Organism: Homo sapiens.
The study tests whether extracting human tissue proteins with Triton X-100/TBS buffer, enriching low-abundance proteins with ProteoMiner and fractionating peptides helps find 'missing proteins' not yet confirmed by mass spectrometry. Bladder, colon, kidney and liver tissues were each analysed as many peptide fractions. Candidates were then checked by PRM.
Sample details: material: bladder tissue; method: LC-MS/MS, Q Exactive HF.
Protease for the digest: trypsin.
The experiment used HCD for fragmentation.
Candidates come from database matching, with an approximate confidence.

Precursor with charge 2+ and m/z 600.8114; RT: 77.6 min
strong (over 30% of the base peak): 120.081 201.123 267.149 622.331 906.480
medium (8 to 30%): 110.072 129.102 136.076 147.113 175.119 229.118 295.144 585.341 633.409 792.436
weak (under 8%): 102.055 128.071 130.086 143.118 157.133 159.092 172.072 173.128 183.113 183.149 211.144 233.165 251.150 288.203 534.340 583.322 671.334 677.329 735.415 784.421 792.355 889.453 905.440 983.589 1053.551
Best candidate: FFNGIGNYLR
Chance of being right: 99%
Alternative assignments: -
Monoisotopic mass: 1199.6087 Da
Error: -0.4 ppm
Bonds covered: 7 of 9
Source protein: Endonuclease 8-like 1 (NEIL1, Q96FI4)
Location: 170-179
Observed mass: 1199.608 Da
Assignments: {"imm(F)": 120.081, "imm(Y)": 136.076, "NG internal": 172.072, "y1": 175.119, "a2": 267.149, "y2": 288.203, "b2": 295.144, "y5": 622.331, "y6": 735.415, "y7": 792.436, "y8-NH3": 889.453, "y8": 906.480, "y9": 1053.551}